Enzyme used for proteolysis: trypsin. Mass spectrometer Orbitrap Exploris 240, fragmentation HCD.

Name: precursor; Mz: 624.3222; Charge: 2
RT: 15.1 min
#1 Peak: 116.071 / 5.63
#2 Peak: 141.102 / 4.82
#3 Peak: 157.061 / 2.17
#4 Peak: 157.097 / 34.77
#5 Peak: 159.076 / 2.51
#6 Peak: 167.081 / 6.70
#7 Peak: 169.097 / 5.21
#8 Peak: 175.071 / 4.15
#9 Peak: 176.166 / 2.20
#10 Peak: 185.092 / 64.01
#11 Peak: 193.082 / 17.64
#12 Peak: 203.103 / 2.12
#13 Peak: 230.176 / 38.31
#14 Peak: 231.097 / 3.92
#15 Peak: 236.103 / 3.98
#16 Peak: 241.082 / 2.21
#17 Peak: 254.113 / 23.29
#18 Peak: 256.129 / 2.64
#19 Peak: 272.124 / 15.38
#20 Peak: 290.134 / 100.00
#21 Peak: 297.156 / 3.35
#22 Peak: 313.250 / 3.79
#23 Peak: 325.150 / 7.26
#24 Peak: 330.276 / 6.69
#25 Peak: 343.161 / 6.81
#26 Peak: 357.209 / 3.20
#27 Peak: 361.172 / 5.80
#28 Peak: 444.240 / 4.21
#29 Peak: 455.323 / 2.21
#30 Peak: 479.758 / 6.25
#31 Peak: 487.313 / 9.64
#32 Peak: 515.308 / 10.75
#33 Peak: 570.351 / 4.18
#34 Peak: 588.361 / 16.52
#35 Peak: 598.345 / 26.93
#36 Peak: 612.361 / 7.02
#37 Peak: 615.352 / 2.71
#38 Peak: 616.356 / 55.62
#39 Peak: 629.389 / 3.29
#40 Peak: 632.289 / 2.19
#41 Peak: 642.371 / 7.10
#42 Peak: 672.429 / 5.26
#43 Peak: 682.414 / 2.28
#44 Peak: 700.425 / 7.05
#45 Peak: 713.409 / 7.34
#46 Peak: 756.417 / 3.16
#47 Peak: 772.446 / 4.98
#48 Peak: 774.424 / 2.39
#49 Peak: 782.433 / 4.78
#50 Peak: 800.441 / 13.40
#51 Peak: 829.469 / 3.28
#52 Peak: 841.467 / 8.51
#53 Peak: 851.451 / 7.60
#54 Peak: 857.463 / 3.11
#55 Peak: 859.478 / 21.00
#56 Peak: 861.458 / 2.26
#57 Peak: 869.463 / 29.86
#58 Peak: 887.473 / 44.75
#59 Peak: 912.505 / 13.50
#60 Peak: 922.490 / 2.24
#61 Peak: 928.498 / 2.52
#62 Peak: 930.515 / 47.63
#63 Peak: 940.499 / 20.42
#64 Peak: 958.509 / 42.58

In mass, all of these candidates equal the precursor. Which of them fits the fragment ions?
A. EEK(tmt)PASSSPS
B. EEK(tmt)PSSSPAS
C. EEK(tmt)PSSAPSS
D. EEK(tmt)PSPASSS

The answer is C. Match counts for b and y ions: 7 for A, 7 for B, 11 for C and 5 for D.

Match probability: 98%
Ion assignments:
- 141.10: int. AP-CO
- 157.10: int. PS-CO
- 159.08: int. SA
- 167.08: int. PS-H2O
- 169.10: int. AP
- 175.07: y(2)-H2O+
- 185.09: int. PS
- 193.08: y(2)+
- 231.10: a(2)+
- 241.08: b(2)-H2O+
- 256.13: int. SAP
- 272.12: y(3)-H2O+
- 290.13: y(3)+
- 343.16: y(4)-H2O+
- 361.17: y(4)+
- 444.24: b(6)++
- 455.32: int. K(tmt)P
- 479.76: b(7)++
- 487.31: int. EK(tmt)
- 588.36: a(3)+
- 598.35: b(3)-H2O+
- 616.36: b(3)+
- 629.39: int. K(tmt)PSS
- 632.29: y(7)+
- 713.41: b(4)+
- 772.45: a(5)+
- 782.43: b(5)-H2O+
- 800.44: b(5)+
- 859.48: a(6)+
- 869.46: b(6)-H2O+
- 887.47: b(6)+
- 930.52: a(7)+
- 940.50: b(7)-H2O+
- 958.51: b(7)+